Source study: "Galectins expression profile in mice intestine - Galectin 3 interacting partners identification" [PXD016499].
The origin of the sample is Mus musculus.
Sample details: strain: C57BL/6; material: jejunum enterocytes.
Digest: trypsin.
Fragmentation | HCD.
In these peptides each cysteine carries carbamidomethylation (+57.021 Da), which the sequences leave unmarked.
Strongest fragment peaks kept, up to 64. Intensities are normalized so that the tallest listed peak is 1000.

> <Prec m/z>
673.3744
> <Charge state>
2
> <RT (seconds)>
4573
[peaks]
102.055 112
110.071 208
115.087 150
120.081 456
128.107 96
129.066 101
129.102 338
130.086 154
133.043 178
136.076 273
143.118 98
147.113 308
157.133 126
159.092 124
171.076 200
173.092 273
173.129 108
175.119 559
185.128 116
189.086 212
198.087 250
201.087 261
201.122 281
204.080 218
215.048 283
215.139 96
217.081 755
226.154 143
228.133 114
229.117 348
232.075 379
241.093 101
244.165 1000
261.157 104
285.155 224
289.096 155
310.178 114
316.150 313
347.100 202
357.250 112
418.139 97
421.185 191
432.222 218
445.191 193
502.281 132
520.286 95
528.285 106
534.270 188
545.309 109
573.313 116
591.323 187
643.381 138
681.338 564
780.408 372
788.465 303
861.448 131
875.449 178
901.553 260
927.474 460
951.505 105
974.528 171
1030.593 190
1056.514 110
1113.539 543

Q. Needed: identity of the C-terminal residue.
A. Residue: lysine (K).

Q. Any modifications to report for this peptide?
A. Modifications to report: none.

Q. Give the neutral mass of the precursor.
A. It comes to 1344.734 Da, via (m/z − 1.00728) × 2.

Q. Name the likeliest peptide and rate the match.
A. TDVEINGLFIPK (prob. 0.99)

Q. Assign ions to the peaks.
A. 244.165 y2+; 217.081 b2+; 120.081 imm F; 129.102 y1-H2O+; 316.150 b3+; 147.113 y1+; 788.465 y7+; 901.553 y8+; 285.155 int ING; 432.222 int NGLF; 189.086 a2+; 445.191 b4+; 1030.593 y9+; 130.086 y1-NH3+; 226.154 y2-H2O+; 357.250 y3+; 102.055 imm E
Likely interfering peptide: ACGEFVFLMDR/2 at m/z 672.81, with 175.119 y1+; 232.075 b2+; 289.096 b3+; 418.139 b4+; 421.185 y3+; 534.270 y4+; 681.338 y5+; 780.408 y6+; 927.474 y7+; 1056.514 y8+; 1113.539 y9+